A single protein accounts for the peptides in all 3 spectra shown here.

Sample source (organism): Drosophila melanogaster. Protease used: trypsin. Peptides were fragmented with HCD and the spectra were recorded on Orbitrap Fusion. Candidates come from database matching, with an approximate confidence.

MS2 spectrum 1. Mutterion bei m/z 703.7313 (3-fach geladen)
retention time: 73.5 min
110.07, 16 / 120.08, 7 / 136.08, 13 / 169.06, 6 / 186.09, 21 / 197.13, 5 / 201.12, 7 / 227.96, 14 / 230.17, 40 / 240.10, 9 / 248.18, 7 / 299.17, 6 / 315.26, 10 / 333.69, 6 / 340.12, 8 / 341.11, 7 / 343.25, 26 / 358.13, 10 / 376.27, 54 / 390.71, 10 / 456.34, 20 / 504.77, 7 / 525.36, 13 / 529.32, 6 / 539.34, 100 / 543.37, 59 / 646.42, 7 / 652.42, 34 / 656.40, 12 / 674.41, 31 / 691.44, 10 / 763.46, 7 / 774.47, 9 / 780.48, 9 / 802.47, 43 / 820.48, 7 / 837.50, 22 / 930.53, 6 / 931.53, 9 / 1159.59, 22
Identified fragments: 539.34 y(2); 543.37 b(3); 376.27 y(1); 802.47 b(5); 230.17 whole tag; 652.42 y(3); 674.41 b(4); 343.25 b(1); 837.50 y(5); 1159.59 b(9); 186.09 internal QG; 456.34 b(2); 136.08 imm(Y); 525.36 b(3)-H2O; 656.40 b(4)-H2O; 315.26 a(1); 358.13 internal QGGD; 780.48 y(4); 774.47 a(5); 201.12 internal IS; 646.42 a(4); 763.46 y(4)-NH3; 820.48 y(5)-NH3; 299.17 internal LGQ; 930.53 b(6)
Leading candidate: [TMT6plex]-IISMQQGGDLGQIYK[TMT6plex] [almost certain]

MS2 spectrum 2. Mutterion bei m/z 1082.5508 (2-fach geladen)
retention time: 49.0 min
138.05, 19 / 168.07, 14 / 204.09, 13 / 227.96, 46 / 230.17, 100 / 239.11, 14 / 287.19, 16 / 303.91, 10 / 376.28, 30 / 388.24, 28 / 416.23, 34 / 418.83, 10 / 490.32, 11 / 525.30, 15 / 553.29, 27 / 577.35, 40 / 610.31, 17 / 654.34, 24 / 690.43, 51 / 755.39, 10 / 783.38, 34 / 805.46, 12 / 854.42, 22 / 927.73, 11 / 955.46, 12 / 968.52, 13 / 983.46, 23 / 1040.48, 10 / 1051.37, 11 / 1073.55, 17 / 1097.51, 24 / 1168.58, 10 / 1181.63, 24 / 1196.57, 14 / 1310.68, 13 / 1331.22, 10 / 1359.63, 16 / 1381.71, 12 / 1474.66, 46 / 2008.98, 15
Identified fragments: 230.17 whole tag; 690.43 y(4); 1474.66 b(12); 577.35 y(3); 783.38 b(5); 416.23 b(2); 376.28 y(1); 388.24 a(2); 553.29 b(3); 1181.63 y(9); 1097.51 b(9); 654.34 b(4); 983.46 b(7); 854.42 b(6); 1073.55 parent-H2O(2+); 1359.63 b(11); 287.19 b(1); 525.30 a(3); 239.11 internal HT; 1196.57 b(10); 968.52 y(6); 1310.68 y(10); 805.46 y(5); 1381.71 y(11); 955.46 a(7); 490.32 y(2); 1168.58 a(10); 1040.48 b(8); 755.39 a(5)
Leading candidate: [TMT6plex]-GEHTEAEGGVYDISNK[TMT6plex] [almost certain]

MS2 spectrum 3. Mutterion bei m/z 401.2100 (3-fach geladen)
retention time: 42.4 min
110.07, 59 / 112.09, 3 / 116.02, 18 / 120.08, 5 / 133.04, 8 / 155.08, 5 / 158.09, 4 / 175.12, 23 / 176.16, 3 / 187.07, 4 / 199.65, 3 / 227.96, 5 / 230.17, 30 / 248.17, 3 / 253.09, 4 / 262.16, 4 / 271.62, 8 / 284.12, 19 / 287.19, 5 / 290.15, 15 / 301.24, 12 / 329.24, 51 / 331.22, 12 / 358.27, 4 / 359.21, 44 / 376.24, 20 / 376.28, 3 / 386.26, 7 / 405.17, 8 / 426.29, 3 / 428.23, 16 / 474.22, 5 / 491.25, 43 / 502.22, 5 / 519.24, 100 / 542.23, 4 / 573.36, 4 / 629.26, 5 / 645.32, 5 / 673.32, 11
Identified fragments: 110.07 imm(H); 329.24 b(1); 230.17 whole tag; 175.12 y(1); 290.15 y(2); 301.24 a(1); 405.17 y(3); 271.62 y(4)(2+); 629.26 y(5); 120.08 imm(F); 158.09 y(1)-NH3; 542.23 y(4); 573.36 b(3); 112.09 imm(R-NH3); 426.29 b(2)
Leading candidate: [TMT6plex]-VPFSHDDR [almost certain]

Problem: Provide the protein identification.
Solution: Arginine kinase 1 (Argk1, P48610).

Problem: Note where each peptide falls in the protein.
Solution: IISMQQGGDLGQIYK (230-244), VPFSHDDR (257-264), GEHTEAEGGVYDISNK (313-328).

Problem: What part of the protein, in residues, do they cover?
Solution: Coverage: 39 of 356 residues, 11%.